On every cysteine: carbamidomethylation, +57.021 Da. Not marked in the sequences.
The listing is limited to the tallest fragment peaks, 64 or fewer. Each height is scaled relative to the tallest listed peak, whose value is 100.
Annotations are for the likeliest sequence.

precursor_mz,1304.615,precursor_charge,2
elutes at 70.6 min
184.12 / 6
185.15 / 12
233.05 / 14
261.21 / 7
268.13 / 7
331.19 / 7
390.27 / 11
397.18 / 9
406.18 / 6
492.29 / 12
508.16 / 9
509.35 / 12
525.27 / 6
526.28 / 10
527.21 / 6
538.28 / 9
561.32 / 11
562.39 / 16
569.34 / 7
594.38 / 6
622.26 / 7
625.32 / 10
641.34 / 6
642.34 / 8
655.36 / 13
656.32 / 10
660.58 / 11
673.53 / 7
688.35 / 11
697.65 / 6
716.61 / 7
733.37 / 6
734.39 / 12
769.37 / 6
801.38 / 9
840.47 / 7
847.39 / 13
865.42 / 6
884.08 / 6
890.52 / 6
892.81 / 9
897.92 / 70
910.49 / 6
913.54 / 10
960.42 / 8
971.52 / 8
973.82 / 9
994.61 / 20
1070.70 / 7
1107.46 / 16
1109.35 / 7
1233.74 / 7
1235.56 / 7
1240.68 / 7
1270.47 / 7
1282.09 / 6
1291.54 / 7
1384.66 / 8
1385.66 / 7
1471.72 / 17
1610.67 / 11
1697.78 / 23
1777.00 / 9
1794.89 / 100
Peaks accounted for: y1 (185.15) | a2 (233.05) | b2 (261.21) | b3 (390.27) | a4 (525.27) | y4 (562.39) | y6 (734.39) | y14-H2O²⁺ (840.47) | y7 (847.39) | y15²⁺ (897.92) | y16²⁺ (971.52) | y8 (994.61) | y9 (1107.46) | y11 (1384.66) | y11 13C (1385.66) | y12 (1471.72) | y14 (1697.78) | y15 (1794.89)
Assignment: LFEYGGFPPESNYLFLGDYVDR[Label:13C(6)15N(4)]
Probability correct: 0.99
Modifications: a heavy SILAC label on R22
Intensity explained: 50%
Bonds covered: 13 of 21
Neutral mass: 2607.215 Da
Residues the ladder does not order: L1-F2, Y4-G6, P9-E10, N12-Y13, G17-D18, Y19-D21

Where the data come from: Species sampled: Homo sapiens. Digestion protease: trypsin. Spectra were acquired by HCD fragmentation; the instrument was Orbitrap Ascend. Fragment m/z values are accurate only to about 0.5.